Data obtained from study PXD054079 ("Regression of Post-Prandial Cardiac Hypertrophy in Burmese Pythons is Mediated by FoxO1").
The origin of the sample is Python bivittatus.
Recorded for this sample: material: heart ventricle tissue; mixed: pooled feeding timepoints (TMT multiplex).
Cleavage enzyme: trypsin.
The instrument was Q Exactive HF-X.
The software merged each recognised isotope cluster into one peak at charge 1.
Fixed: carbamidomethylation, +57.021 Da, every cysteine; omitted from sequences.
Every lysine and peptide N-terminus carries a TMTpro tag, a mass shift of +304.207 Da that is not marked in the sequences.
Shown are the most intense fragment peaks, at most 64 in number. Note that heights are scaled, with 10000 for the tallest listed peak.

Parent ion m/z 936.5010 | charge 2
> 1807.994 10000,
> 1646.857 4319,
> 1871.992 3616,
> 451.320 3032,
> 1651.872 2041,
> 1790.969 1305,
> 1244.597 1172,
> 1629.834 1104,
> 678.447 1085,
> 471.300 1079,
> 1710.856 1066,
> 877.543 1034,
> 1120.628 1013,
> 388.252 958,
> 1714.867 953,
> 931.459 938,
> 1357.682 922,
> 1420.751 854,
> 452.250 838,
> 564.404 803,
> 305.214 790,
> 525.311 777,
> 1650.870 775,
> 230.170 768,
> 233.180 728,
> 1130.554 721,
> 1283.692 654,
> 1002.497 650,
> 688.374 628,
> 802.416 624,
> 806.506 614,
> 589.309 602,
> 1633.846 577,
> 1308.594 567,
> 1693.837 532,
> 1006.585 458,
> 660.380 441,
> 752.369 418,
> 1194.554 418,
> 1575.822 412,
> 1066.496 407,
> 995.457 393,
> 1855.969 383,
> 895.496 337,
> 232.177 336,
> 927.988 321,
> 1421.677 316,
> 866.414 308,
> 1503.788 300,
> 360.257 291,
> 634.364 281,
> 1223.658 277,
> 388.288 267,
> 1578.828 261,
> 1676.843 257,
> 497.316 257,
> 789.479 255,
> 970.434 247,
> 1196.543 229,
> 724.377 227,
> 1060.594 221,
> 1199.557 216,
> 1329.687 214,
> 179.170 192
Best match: M(+15.99)HYNEAQNIK - secure, 99%
Mods: oxidation on M1 | Molecular formula: C69[13C]14H132N18[15N]4O24S | Explained intensity: 45% | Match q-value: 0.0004 | From protein: Protein phosphatase inhibitor 2 (PPP1R2, A0A9F2RAF8) | Protein's organism: Python bivittatus | Precursor neutral mass: 1870.987 Da | Order not fixed by the main ion series: none
Peak assignments:
> 1807.994 10000 <none>,
> 1646.857 4319 <none>,
> 1871.992 3616 <parent>,
> 451.320 3032 <y1>,
> 1651.872 2041 <none>,
> 1790.969 1305 <none>,
> 1244.597 1172 <b8-64>,
> 1629.834 1104 <none>,
> 678.447 1085 <y3>,
> 471.300 1079 <none>,
> 1710.856 1066 <none>,
> 877.543 1034 <y5>,
> 1120.628 1013 <y7>,
> 388.252 958 <none>,
> 1714.867 953 <none>,
> 931.459 938 <b5-64>,
> 1357.682 922 <b9-64>,
> 1420.751 854 <y9>,
> 452.250 838 <b1>,
> 564.404 803 <y2>,
> 305.214 790 <intact tag>,
> 525.311 777 <b2-64>,
> 1650.870 775 <none>,
> 230.170 768 <none>,
> 233.180 728 <none>,
> 1130.554 721 <b7-64>,
> 1283.692 654 <y8>,
> 1002.497 650 <b6-64>,
> 688.374 628 <b3-64>,
> 802.416 624 <b4-64>,
> 806.506 614 <y4>,
> 589.309 602 <b2>,
> 1633.846 577 <none>,
> 1308.594 567 <b8>,
> 1693.837 532 <none>,
> 1006.585 458 <y6>,
> 660.380 441 <none>,
> 752.369 418 <b3>,
> 1194.554 418 <b7>,
> 1575.822 412 <none>,
> 1066.496 407 <b6>,
> 995.457 393 <b5>,
> 1855.969 383 <none>,
> 895.496 337 <none>,
> 232.177 336 <none>,
> 927.988 321 <parent-17^2+>,
> 1421.677 316 <b9>,
> 866.414 308 <b4>,
> 1503.788 300 <none>,
> 360.257 291 <none>,
> 634.364 281 <none>,
> 1223.658 277 <none>,
> 388.288 267 <none>,
> 1578.828 261 <none>,
> 1676.843 257 <none>,
> 497.316 257 <none>,
> 789.479 255 <y4-17>,
> 970.434 247 <none>,
> 1196.543 229 <none>,
> 724.377 227 <a3>,
> 1060.594 221 <none>,
> 1199.557 216 <none>,
> 1329.687 214 <none>,
> 179.170 192 <none>